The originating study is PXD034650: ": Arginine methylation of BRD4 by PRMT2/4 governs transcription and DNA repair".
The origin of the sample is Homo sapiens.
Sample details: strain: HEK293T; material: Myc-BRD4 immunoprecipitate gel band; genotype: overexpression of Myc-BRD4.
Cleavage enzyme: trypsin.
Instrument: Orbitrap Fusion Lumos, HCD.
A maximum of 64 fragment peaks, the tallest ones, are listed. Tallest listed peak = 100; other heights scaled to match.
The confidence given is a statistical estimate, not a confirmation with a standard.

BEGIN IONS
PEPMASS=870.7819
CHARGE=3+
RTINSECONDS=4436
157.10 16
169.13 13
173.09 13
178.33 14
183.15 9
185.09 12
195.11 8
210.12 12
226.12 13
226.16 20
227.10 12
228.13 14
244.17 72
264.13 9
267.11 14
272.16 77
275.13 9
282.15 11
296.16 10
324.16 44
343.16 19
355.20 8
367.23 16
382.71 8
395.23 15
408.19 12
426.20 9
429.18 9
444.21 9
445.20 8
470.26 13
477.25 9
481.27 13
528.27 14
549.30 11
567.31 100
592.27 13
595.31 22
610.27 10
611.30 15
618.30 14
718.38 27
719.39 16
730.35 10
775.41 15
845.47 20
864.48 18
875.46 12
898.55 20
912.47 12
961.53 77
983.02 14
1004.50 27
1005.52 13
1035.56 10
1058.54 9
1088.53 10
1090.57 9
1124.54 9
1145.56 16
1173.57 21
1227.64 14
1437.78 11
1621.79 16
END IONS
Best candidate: [Formyl]-KADTTTPTTIDPIHEPPSLPPEPK 80% or K[Formyl]ADTTTPTTIDPIHEPPSLPPEPK 10%
Localization is not certain.
Protein: Bromodomain-containing protein 4 (BRD4, O60885)
Position in protein: 291-314
Taxon: Homo sapiens
Marked peaks, taking the likeliest candidate: {"b1": 157.10, "int(PS)": 185.09, "int(PP)": 195.11, "b2-H2O": 210.12, "y2-H2O": 226.16, "int(EP)": 227.10, "b2": 228.13, "y2": 244.17, "int(PPS-H2O)": 264.13, "int(HE)": 267.11, "int(PPS)": 282.15, "int(EPP)": 324.16, "b3": 343.16, "y3-H2O": 355.20, "int(PPSL)": 395.23, "b4-H2O": 426.20, "b4": 444.21, "y4": 470.26, "int(PIHE)": 477.25, "y9^2+": 481.27, "int(PTTID)": 528.27, "y5-H2O": 549.30, "y5": 567.31, "y13^2+": 719.39, "y8": 864.48, "y16-NH3^2+": 875.46, "y9": 961.53, "y18^2+": 983.02, "b10": 1058.54, "y10": 1090.57, "a11": 1145.56, "b11": 1173.57, "y11": 1227.64, "y13": 1437.78}